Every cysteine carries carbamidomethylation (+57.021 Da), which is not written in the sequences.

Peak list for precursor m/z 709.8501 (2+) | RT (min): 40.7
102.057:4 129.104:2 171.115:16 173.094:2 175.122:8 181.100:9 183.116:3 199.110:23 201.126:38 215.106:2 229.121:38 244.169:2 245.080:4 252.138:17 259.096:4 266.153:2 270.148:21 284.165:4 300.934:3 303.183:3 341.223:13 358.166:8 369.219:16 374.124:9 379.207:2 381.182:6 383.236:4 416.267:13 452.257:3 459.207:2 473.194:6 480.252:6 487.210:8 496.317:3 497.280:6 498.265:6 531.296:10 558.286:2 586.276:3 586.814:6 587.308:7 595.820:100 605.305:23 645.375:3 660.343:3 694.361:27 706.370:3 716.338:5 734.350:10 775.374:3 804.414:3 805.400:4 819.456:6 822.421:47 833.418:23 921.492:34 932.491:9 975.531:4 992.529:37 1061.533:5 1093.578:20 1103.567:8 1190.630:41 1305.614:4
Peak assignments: 379.207 = y3+, 605.305 = y5+, 734.350 = y6+, 833.418 = y7+, 932.491 = y8+, 1061.533 = y9+, 1305.614 = y11+, 229.121 = b2+, 358.166 = b3+, 487.210 = b4+, 586.276 = b5+, 129.104 = y1-H2O+, 716.338 = y6-H2O+, 201.126 = a2+, 558.286 = a5+, 374.124 = internal DEE, 473.194 = internal DEEV, 102.057 = immonium E
Candidate peptides: {"IDEEVVEPEMTK": 0.99}
Chemical formula: C60H99N13O24S; Share of listed intensity explained: 26%; Backbone bonds with an ion: 8 of 11; From protein: Replication initiation control protein YabA (yabA, A0AAW9K5B2); Residues: 61-72; Taxon: Carnobacterium maltaromaticum; Residues the ladder does not order: P8-E9, M10-K12
Apparently also in the isolation window: VEPTAVQYDLQR (2+, m/z 709.88): 175.122 = y1+, 303.183 = y2+, 416.267 = y3+, 498.265 = b5+, 531.296 = y4+, 694.361 = y5+, 822.421 = y6+, 921.492 = y7+, 992.529 = y8+, 1093.578 = y9+, 1190.630 = y10+

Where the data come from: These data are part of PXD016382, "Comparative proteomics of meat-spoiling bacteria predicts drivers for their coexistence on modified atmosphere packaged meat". Sample details: material: bacterial cells; medium: meat simulation medium; time: exponential growth phase. Enzyme used for proteolysis: trypsin. Which instrument and fragmentation? Q Exactive HF-X and HCD.